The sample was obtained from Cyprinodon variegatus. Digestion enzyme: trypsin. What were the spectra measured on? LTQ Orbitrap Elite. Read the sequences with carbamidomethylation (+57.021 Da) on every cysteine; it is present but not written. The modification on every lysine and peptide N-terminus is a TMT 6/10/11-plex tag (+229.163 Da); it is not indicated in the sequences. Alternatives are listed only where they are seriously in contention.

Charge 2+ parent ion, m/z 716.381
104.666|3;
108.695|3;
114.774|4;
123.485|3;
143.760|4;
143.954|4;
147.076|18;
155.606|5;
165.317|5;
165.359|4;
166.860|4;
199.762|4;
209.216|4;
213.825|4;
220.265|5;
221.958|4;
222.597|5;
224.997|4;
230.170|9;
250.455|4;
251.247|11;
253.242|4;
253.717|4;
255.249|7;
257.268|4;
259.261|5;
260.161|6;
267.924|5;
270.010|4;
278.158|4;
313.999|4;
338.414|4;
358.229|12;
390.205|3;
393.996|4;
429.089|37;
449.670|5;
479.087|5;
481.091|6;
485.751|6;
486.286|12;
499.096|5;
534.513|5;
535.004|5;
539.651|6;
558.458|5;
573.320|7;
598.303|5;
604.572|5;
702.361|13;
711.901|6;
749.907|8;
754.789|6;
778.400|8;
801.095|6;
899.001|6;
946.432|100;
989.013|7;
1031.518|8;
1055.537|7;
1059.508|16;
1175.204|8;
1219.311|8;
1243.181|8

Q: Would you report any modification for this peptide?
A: No, nothing to report.

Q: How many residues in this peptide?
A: A total of 10 residues.

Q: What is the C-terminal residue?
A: Glutamine, Q.

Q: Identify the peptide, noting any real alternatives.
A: QQSEEDLLLQ [secure]

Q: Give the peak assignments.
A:
147.076 y1
230.170 tag ion
260.161 y2
358.229 b1
486.286 b2
573.320 b3
702.361 b4
946.432 b6
1031.518 a7
1059.508 b7

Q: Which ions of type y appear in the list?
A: y1 and y2.

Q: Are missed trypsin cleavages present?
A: None present.

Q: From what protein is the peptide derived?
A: Translocon-associated protein subunit gamma (A0A3Q2CVX4), residues 9 to 18.

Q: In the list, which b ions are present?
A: b1, b2, b3, b4, b6 and b7.